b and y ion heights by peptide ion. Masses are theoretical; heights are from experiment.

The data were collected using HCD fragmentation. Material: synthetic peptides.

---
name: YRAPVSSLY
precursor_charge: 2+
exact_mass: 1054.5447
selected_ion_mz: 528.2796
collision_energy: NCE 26
data:
- Mz: 182.081
  intensity: 66
  ion: "y1"
- Mz: 294.169
  intensity: 3
  ion: "b5 2+"
- Mz: 295.165
  intensity: 18
  ion: "y2"
- Mz: 320.172
  intensity: 3
  ion: "b2"
- Mz: 337.685
  intensity: 2
  ion: "b6 2+"
- Mz: 381.201
  intensity: 13
  ion: "b7 2+"
- Mz: 382.197
  intensity: 2
  ion: "y3"
- Mz: 391.209
  intensity: 2
  ion: "b3"
- Mz: 437.743
  intensity: 7
  ion: "b8 2+"
- Mz: 469.229
  intensity: 2
  ion: "y4"
- Mz: 587.330
  intensity: 16
  ion: "b5"
- Mz: 665.350
  intensity: 1
  ion: "y6"
- Mz: 674.362
  intensity: 15
  ion: "b6"
- Mz: 736.388
  intensity: 1
  ion: "y7"
- Mz: 761.394
  intensity: 91
  ion: "b7"
- Mz: 874.478
  intensity: 100
  ion: "b8"

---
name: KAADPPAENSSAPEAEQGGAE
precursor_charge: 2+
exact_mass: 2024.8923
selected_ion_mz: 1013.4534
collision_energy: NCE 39
data:
- Mz: 148.060
  intensity: 56
  ion: "y1"
- Mz: 200.139
  intensity: 5
  ion: "b2"
- Mz: 219.098
  intensity: 35
  ion: "y2"
- Mz: 271.176
  intensity: 26
  ion: "b3"
- Mz: 276.119
  intensity: 7
  ion: "y3"
- Mz: 333.140
  intensity: 13
  ion: "y4"
- Mz: 386.203
  intensity: 100
  ion: "b4"
- Mz: 461.199
  intensity: 16
  ion: "y5"
- Mz: 483.256
  intensity: 14
  ion: "b5"
- Mz: 491.235
  intensity: 6
  ion: "b10 2+"
- Mz: 570.270
  intensity: 4
  ion: "b12 2+"
- Mz: 580.309
  intensity: 5
  ion: "b6"
- Mz: 590.242
  intensity: 5
  ion: "y6"
- Mz: 618.796
  intensity: 2
  ion: "b13 2+"
- Mz: 651.346
  intensity: 21
  ion: "b7"
- Mz: 661.279
  intensity: 3
  ion: "y7"
- Mz: 780.389
  intensity: 25
  ion: "b8"
- Mz: 887.374
  intensity: 17
  ion: "y9"
- Mz: 894.432
  intensity: 10
  ion: "b9"
- Mz: 958.411
  intensity: 3
  ion: "y10"
- Mz: 981.464
  intensity: 10
  ion: "b10"
- Mz: 1068.496
  intensity: 12
  ion: "b11"
- Mz: 1139.533
  intensity: 52
  ion: "b12"
- Mz: 1365.628
  intensity: 3
  ion: "b14"

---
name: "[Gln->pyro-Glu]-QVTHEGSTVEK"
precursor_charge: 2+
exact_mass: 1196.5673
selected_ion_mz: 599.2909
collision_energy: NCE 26
data:
- Mz: 147.113
  intensity: 92
  ion: "y1"
- Mz: 276.155
  intensity: 91
  ion: "y2"
- Mz: 312.155
  intensity: 7
  ion: "b3"
- Mz: 375.224
  intensity: 15
  ion: "y3"
- Mz: 443.717
  intensity: 100
  ion: "y8 2+"
- Mz: 449.214
  intensity: 58
  ion: "b4"
- Mz: 476.271
  intensity: 12
  ion: "y4"
- Mz: 494.241
  intensity: 69
  ion: "y9 2+"
- Mz: 563.304
  intensity: 10
  ion: "y5"
- Mz: 578.257
  intensity: 88
  ion: "b5"
- Mz: 620.325
  intensity: 99
  ion: "y6"
- Mz: 635.278
  intensity: 15
  ion: "b6"
- Mz: 722.310
  intensity: 14
  ion: "b7"
- Mz: 749.368
  intensity: 61
  ion: "y7"
- Mz: 823.358
  intensity: 32
  ion: "b8"
- Mz: 886.427
  intensity: 15
  ion: "y8"
- Mz: 922.427
  intensity: 46
  ion: "b9"
- Mz: 1051.469
  intensity: 92
  ion: "b10"

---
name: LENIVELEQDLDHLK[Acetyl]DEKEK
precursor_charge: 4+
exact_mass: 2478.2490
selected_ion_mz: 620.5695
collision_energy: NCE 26
data:
- Mz: 147.113
  intensity: 2
  ion: "y1"
- Mz: 243.134
  intensity: 38
  ion: "b2"
- Mz: 311.175
  intensity: 3
  ion: "y7 3+"
- Mz: 357.177
  intensity: 35
  ion: "b3"
- Mz: 470.261
  intensity: 30
  ion: "b4"
- Mz: 513.927
  intensity: 3
  ion: "y12 3+"
- Mz: 556.941
  intensity: 3
  ion: "y13 3+"
- Mz: 569.329
  intensity: 18
  ion: "b5"
- Mz: 594.635
  intensity: 18
  ion: "y14 3+"
- Mz: 637.650
  intensity: 4
  ion: "y15 3+"
- Mz: 670.672
  intensity: 32
  ion: "y16 3+"
- Mz: 698.372
  intensity: 37
  ion: "b6"
- Mz: 708.367
  intensity: 7
  ion: "y17 3+"
- Mz: 746.381
  intensity: 30
  ion: "y18 3+"
- Mz: 770.386
  intensity: 100
  ion: "y12 2+"
- Mz: 789.396
  intensity: 13
  ion: "y19 3+"
- Mz: 811.456
  intensity: 14
  ion: "b7"
- Mz: 818.425
  intensity: 7
  ion: "y6"
- Mz: 834.907
  intensity: 81
  ion: "y13 2+"
- Mz: 891.449
  intensity: 73
  ion: "y14 2+"
- Mz: 931.509
  intensity: 3
  ion: "y7"
- Mz: 955.971
  intensity: 74
  ion: "y15 2+"
- Mz: 1005.505
  intensity: 80
  ion: "y16 2+"
- Mz: 1068.557
  intensity: 2
  ion: "b9"

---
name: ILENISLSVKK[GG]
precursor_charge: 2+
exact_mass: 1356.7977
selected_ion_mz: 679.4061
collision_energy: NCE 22
data:
- Mz: 227.175
  intensity: 31
  ion: "b2"
- Mz: 261.156
  intensity: 16
  ion: "y1"
- Mz: 356.218
  intensity: 10
  ion: "b3"
- Mz: 389.251
  intensity: 16
  ion: "y2"
- Mz: 470.261
  intensity: 27
  ion: "b4"
- Mz: 488.319
  intensity: 10
  ion: "y3"
- Mz: 566.322
  intensity: 37
  ion: "y9 2+"
- Mz: 575.351
  intensity: 32
  ion: "y4"
- Mz: 583.345
  intensity: 36
  ion: "b5"
- Mz: 622.864
  intensity: 18
  ion: "y10 2+"
- Mz: 670.377
  intensity: 35
  ion: "b6"
- Mz: 688.435
  intensity: 20
  ion: "y5"
- Mz: 775.467
  intensity: 100
  ion: "y6"
- Mz: 783.461
  intensity: 7
  ion: "b7"
- Mz: 870.493
  intensity: 4
  ion: "b8"
- Mz: 888.551
  intensity: 15
  ion: "y7"
- Mz: 969.562
  intensity: 5
  ion: "b9"
- Mz: 1002.594
  intensity: 27
  ion: "y8"
- Mz: 1097.656
  intensity: 4
  ion: "b10"
- Mz: 1131.637
  intensity: 45
  ion: "y9"
- Mz: 1244.721
  intensity: 5
  ion: "y10"

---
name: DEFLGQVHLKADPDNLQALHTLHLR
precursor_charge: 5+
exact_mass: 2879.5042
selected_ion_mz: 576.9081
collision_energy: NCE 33
data:
- Mz: 175.119
  intensity: 22
  ion: "y1"
- Mz: 213.135
  intensity: 2
  ion: "y3 2+"
- Mz: 245.077
  intensity: 100
  ion: "b2"
- Mz: 288.203
  intensity: 9
  ion: "y2"
- Mz: 320.200
  intensity: 2
  ion: "y5 2+"
- Mz: 388.730
  intensity: 26
  ion: "y6 2+"
- Mz: 392.145
  intensity: 19
  ion: "b3"
- Mz: 425.262
  intensity: 14
  ion: "y3"
- Mz: 445.272
  intensity: 8
  ion: "y7 2+"
- Mz: 480.791
  intensity: 18
  ion: "y8 2+"
- Mz: 505.229
  intensity: 2
  ion: "b4"
- Mz: 509.951
  intensity: 28
  ion: "y13 3+"
- Mz: 538.346
  intensity: 19
  ion: "y4"
- Mz: 544.820
  intensity: 22
  ion: "y9 2+"
- Mz: 548.294
  intensity: 2
  ion: "y14 3+"
- Mz: 601.362
  intensity: 14
  ion: "y10 2+"
- Mz: 614.671
  intensity: 3
  ion: "y16 3+"
- Mz: 639.394
  intensity: 37
  ion: "y5"
- Mz: 652.366
  intensity: 8
  ion: "y17 3+"
- Mz: 658.383
  intensity: 23
  ion: "y11 2+"
- Mz: 698.052
  intensity: 18
  ion: "y18 3+"
- Mz: 715.897
  intensity: 10
  ion: "y12 2+"
- Mz: 731.075
  intensity: 11
  ion: "y19 3+"
- Mz: 764.423
  intensity: 59
  ion: "y13 2+"
- Mz: 773.761
  intensity: 2
  ion: "y20 3+"
- Mz: 776.453
  intensity: 38
  ion: "y6"
- Mz: 792.768
  intensity: 66
  ion: "y21 3+"
- Mz: 821.937
  intensity: 6
  ion: "y14 2+"
- Mz: 830.463
  intensity: 15
  ion: "y22 3+"
- Mz: 857.455
  intensity: 12
  ion: "y15 2+"
- Mz: 889.537
  intensity: 12
  ion: "y7"
- Mz: 921.503
  intensity: 13
  ion: "y16 2+"
- Mz: 922.500
  intensity: 5
  ion: "y24 3+"
- Mz: 960.574
  intensity: 15
  ion: "y8"
- Mz: 978.045
  intensity: 7
  ion: "y17 2+"
- Mz: 1046.574
  intensity: 2
  ion: "y18 2+"
- Mz: 1088.632
  intensity: 6
  ion: "y9"

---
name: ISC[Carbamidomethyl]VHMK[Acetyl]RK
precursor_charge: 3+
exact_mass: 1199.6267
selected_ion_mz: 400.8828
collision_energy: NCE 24
data:
- Mz: 201.123
  intensity: 2
  ion: "b2"
- Mz: 371.213
  intensity: 3
  ion: "y5 2+"
- Mz: 420.747
  intensity: 3
  ion: "y6 2+"
- Mz: 500.763
  intensity: 14
  ion: "y7 2+"
- Mz: 544.279
  intensity: 100
  ion: "y8 2+"
- Mz: 604.360
  intensity: 2
  ion: "y4"
- Mz: 741.419
  intensity: 3
  ion: "y5"

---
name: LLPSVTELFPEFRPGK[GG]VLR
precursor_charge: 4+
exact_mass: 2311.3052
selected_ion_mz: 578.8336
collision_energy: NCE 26
data:
- Mz: 227.175
  intensity: 9
  ion: "b2"
- Mz: 438.254
  intensity: 40
  ion: "y10 3+"
- Mz: 487.277
  intensity: 5
  ion: "y11 3+"
- Mz: 543.830
  intensity: 5
  ion: "y8 2+"
- Mz: 608.352
  intensity: 4
  ion: "y9 2+"
- Mz: 656.878
  intensity: 100
  ion: "y10 2+"
- Mz: 696.053
  intensity: 40
  ion: "y17 3+"
- Mz: 730.412
  intensity: 12
  ion: "y11 2+"
- Mz: 740.419
  intensity: 7
  ion: "b7"
- Mz: 786.954
  intensity: 4
  ion: "y12 2+"
- Mz: 851.475
  intensity: 2
  ion: "y13 2+"
- Mz: 853.503
  intensity: 7
  ion: "b8"
- Mz: 901.999
  intensity: 5
  ion: "y14 2+"
- Mz: 951.533
  intensity: 2
  ion: "y15 2+"
- Mz: 995.049
  intensity: 2
  ion: "y16 2+"
- Mz: 1000.571
  intensity: 1
  ion: "b9"